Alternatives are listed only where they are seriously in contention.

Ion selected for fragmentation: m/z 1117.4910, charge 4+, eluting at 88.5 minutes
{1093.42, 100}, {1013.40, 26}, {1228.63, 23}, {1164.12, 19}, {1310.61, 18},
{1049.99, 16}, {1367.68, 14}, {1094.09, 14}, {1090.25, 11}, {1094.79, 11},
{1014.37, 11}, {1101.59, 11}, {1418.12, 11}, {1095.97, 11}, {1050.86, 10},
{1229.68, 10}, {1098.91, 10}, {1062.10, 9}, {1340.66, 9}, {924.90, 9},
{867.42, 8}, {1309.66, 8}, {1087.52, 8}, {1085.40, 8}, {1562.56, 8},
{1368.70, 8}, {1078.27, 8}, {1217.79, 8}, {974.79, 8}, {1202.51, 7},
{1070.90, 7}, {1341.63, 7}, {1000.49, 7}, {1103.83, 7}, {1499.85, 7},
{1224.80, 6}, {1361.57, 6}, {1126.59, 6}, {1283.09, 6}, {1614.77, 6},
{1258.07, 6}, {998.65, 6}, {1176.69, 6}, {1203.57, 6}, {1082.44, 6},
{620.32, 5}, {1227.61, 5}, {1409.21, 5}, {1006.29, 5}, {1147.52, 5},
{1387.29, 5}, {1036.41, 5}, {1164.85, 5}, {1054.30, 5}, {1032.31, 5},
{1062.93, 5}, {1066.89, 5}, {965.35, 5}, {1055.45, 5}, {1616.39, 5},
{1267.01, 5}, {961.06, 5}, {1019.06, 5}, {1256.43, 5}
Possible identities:
1) TMGHQWYWSYEYTDYEDLCFDSYMIPTNDLKPGELR	90%
PTMs: none; Molecular formula: C203H280N46O63S3; Calculated mass: 4465.9282 Da; Precursor error: +1.5 ppm; Share of listed intensity explained: 25%; Bonds covered: 9 of 35; Neutral mass: 4465.935 Da
What each peak is: 620.32 y11(2+), 867.42 b13(2+) or y15(2+), 924.90 b14(2+) or y16(2+), 998.65 y17(2+), 1049.99 y18(2+), 1070.90 b16(2+), 1090.25 b8, 1164.12 y20(2+), 1228.63 y21(2+), 1340.66 b10, 1341.63 b10 13C, 1367.68 b21(2+) or y23(2+), 1418.12 y24(2+), 1499.85 y25(2+)

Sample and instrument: The enzyme used for digestion was trypsin. Note that fragmentation was by CID. Fragment tolerance: 0.5 m/z.